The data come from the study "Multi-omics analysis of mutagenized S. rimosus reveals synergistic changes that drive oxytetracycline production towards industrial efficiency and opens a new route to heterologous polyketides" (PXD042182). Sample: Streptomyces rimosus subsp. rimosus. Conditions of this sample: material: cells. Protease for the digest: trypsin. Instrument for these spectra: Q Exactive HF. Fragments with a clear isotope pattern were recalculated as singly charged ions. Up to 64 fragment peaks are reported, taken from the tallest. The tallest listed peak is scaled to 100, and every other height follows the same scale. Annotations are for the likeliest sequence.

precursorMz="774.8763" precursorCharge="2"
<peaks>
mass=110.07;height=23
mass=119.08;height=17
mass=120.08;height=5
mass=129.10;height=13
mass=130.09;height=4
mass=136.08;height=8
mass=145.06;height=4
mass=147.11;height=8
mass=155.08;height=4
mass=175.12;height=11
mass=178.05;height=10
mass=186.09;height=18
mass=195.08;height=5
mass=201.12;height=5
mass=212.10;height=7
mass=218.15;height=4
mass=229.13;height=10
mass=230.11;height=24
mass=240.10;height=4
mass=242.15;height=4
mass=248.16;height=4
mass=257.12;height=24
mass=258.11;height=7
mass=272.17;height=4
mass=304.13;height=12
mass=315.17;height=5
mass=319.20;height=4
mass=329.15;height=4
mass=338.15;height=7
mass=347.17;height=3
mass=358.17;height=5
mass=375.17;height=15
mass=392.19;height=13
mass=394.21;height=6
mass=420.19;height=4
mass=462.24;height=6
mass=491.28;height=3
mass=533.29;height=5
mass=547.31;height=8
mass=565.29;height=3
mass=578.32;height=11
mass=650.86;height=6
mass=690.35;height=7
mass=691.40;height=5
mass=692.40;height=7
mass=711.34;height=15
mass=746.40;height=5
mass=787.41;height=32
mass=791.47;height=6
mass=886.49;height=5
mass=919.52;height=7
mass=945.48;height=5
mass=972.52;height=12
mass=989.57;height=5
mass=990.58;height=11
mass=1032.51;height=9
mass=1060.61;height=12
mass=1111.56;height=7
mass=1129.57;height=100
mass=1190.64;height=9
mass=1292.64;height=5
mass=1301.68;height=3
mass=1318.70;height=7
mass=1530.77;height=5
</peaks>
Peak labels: {"1129.57": "y11", "787.41": "y7", "257.12": "b4", "186.09": "b3", "392.19": "a5", "175.12": "y1", "229.13": "a4", "1032.51": "y10", "136.08": "imm. Y", "690.35": "y6", "1111.56": "y11-H2O", "945.48": "y9", "358.17": "int. PPY", "1292.64": "y12", "272.17": "y2", "420.19": "b5", "565.29": "y11++"}
Sequences that fit:
1) GGAAYPSGTPPYGTPR (confidence 0.99)
Modified residues: none | Chemical formula: C69H101N19O22 | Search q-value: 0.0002 | Protein: Peptidoglycan binding domain-containing protein (SRIMR7_13900, A0ABY3YZU9)